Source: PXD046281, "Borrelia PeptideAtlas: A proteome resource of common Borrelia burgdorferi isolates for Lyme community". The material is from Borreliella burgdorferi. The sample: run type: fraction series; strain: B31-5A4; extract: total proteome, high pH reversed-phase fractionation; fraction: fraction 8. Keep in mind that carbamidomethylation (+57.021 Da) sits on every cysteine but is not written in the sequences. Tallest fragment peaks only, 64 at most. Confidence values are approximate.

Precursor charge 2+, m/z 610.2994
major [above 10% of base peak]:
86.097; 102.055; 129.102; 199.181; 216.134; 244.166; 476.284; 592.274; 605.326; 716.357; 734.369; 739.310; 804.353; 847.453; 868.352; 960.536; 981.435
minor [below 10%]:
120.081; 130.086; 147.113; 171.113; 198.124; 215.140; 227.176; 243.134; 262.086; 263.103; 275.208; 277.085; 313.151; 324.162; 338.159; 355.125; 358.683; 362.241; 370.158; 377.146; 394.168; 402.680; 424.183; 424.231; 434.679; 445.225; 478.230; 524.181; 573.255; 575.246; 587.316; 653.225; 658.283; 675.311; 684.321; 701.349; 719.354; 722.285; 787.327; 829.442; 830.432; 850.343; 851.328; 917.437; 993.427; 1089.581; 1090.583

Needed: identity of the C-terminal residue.
K, that is, lysine.

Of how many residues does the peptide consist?
Its length is 10 residues.

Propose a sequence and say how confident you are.
[+42.0106]-QTIDDENSKK (90%)

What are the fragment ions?
- 86.097: imm(L/I)
- 102.055: imm(E)
- 129.102: y1-18
- 130.086: y1-17
- 147.113: y1
- 275.208: y2
- 362.241: y3
- 476.284: y4
- 587.316: y5-18
- 605.326: y5

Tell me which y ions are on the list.
y1, y2, y3, y4 and y5.

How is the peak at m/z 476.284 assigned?
For m/z 476.284, the assignment is y4: the last 4 residues (NSKK), charge 1+.

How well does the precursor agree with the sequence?
Taking 610.2937 as the calculated m/z, the error equals +9.4 ppm.